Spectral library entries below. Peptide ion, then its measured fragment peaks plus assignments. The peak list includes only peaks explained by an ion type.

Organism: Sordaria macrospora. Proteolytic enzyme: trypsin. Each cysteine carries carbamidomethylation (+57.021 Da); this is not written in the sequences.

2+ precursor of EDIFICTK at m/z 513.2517
74.060 = 34 imm(T)
84.045 = 51 imm(E-18)
84.081 = 37 imm(K-17)
86.097 = 1000 imm(L/I)
102.056 = 83 a1
120.081 = 542 imm(F)
129.102 = 90 y1-18
130.086 = 38 y1-17
133.043 = 56 imm(C(cam))
147.113 = 79 y1
217.082 = 94 a2
227.066 = 174 b2-18
233.164 = 155 internal IF-28
245.076 = 255 b2
248.161 = 180 y2
261.159 = 80 internal IF
262.085 = 53 internal CT
274.122 = 40 internal IC
340.150 = 102 b3-18
391.163 = 51 y3-17
408.191 = 657 y3
421.192 = 67 internal FIC
521.276 = 467 y4
668.343 = 639 y5
781.423 = 103 y6
How sure: 0.99

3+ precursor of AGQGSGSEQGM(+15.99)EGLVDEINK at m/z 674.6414
147.113 = 159 y1
186.087 = 131 internal GQ
257.124 = 144 b3
261.155 = 517 y2
334.106 = 117 internal GM(+15.99)E
374.238 = 196 y3
503.281 = 267 y4
618.309 = 911 y5
717.379 = 1000 y6
830.465 = 256 y7
859.350 = 217 b10
887.484 = 696 y8
1016.530 = 449 y9
1220.580 = 124 y11
How sure: 0.99

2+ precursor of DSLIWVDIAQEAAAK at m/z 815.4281
147.113 = 35 y1
159.092 = 67 imm(W)
201.123 = 28 y2-17
203.066 = 70 b2
218.149 = 46 y2
258.160 = 58 internal WV-28
272.176 = 26 internal IW-28
286.154 = 30 internal WV
288.157 = 45 a3
289.187 = 66 y3
298.139 = 731 b3-18
300.170 = 83 internal IW
316.149 = 561 b3
329.145 = 35 internal AQE
360.224 = 92 y4
400.182 = 29 internal AQEA
401.239 = 52 a4
429.234 = 206 b4
489.267 = 77 y5
514.265 = 31 internal IWVD
587.316 = 26 a5
600.297 = 42 y6-17
615.313 = 115 b5
617.324 = 104 y6
688.362 = 231 y7
714.378 = 42 b6
801.442 = 146 y8
916.473 = 597 y9
1015.536 = 610 y10
1201.619 = 1000 y11
1314.699 = 99 y12
How sure: 0.99

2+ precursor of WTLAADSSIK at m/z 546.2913
86.097 = 271 imm(L/I)
129.102 = 64 y1-18
130.086 = 74 y1-17
147.113 = 164 y1
159.092 = 1000 imm(W)
260.140 = 240 a2
260.197 = 58 y2
270.123 = 289 b2-18
288.134 = 285 b2
347.228 = 100 y3
371.192 = 44 internal LAAD
383.208 = 128 b3-18
434.261 = 332 y4
549.287 = 211 y5
620.326 = 427 y6
691.362 = 806 y7
786.429 = 49 y8-18
804.448 = 957 y8
905.493 = 428 y9
How sure: 0.99

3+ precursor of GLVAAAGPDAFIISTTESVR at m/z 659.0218
143.118 = 143 a2
171.113 = 178 b2
175.119 = 81 y1
200.102 = 34 internal AAG
213.086 = 38 internal PD
242.149 = 42 internal VAA
270.109 = 68 internal GPD
270.181 = 222 b3
284.125 = 72 internal PDA
313.187 = 64 internal VAAA
341.144 = 57 internal AGPD
341.217 = 93 b4
361.220 = 96 y3
412.255 = 101 b5
431.194 = 37 internal PDAF
455.294 = 30 a6
483.291 = 36 b6
490.260 = 117 y4
591.311 = 248 y5
692.356 = 323 y6
779.389 = 1000 y7
805.421 = 35 b10-18
823.429 = 80 b10
874.460 = 41 y8-18
892.471 = 854 y8
970.504 = 90 b11
1005.560 = 327 y9
1152.621 = 183 y10
How sure: 0.99